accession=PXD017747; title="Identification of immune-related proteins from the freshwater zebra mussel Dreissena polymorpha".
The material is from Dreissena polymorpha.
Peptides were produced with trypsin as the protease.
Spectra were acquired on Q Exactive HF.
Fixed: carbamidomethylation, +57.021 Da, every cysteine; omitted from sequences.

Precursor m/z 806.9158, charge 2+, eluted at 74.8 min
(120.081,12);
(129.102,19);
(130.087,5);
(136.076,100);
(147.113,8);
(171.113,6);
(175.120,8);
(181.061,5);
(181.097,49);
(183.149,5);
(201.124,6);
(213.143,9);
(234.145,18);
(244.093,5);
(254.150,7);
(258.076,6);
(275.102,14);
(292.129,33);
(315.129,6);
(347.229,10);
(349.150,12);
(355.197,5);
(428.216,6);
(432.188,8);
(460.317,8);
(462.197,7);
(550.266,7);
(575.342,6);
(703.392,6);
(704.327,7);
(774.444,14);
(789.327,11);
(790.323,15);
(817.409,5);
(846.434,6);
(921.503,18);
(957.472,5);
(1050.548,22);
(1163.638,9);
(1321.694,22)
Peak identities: Imm-F 120.08, y(1)-H2O 129.10, y(1)-NH3 130.09, Imm-Y 136.08, y(1) 147.11, internal-IS 201.12, y(2) 234.15, internal-QD 244.09, b(2)-NH3 275.10, b(2) 292.13, internal-AQD 315.13, y(3) 347.23, b(3) 349.15, internal-AQDI 428.22, b(4)-H2O 432.19, y(4) 460.32, internal-FAQD 462.20, y(5) 575.34, y(6) 703.39, y(7) 774.44, y(8) 921.50, y(9) 1050.55, y(10) 1163.64, y(12) 1321.69
Peptide call: YQGTIEFAQDIISK
Reliability: high, 99%
Calculated monoisotopic mass: 1611.8144 Da | Intensity explained: 71% | Organism: Dreissena polymorpha | Observed mass: 1611.817 Da | Residues the ladder does not order: Y1-Q2